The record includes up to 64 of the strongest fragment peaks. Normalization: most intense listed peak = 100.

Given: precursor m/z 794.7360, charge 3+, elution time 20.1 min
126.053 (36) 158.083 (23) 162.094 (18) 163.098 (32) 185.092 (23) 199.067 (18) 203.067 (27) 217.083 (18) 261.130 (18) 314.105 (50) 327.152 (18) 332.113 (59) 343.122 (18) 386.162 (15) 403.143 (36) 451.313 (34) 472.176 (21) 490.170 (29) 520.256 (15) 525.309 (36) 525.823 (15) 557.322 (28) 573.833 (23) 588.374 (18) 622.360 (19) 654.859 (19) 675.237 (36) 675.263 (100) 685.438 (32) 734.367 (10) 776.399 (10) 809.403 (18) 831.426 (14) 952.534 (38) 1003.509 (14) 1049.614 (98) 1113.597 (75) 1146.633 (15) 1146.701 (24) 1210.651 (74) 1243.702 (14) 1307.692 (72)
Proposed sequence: (ac)-SSDASQGVVTTPPPPSM(ox)PHK(itraq8)
Chance of being right: 0.99
Modifications: acetylation on the N-terminus, oxidation on M17 and an iTRAQ 8-plex tag on K20
Error: +0.9 ppm
Protein: Class II aldolase/adducin N-terminal domain-containing protein (ADD3, A0ABI7W459)
Location: 2-21
Organism: Felis catus
Residues whose order the peaks leave open: S1-S2, Q6-G7, V8-T11, P14-M17
Peak annotations: 185.092 PS internal; 199.067 b_2-H2O; 203.067 SD internal; 217.083 b_2; 332.113 b_3; 403.143 b_4; 451.313 y_1; 472.176 b_5-H2O; 490.170 b_5; 588.374 y_2; 675.263 b_7; 685.438 y_3; 1113.597 y_7; 1210.651 y_8; 1243.702 y_9-CH4SO; 1307.692 y_9

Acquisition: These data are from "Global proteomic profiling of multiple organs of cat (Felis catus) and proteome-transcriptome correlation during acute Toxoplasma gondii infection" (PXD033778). Organism of origin: Felis catus. Recorded for this sample: time: 7 days post-infection. The proteins underwent trypsin digestion. Mass spectrometer: TripleTOF 5600.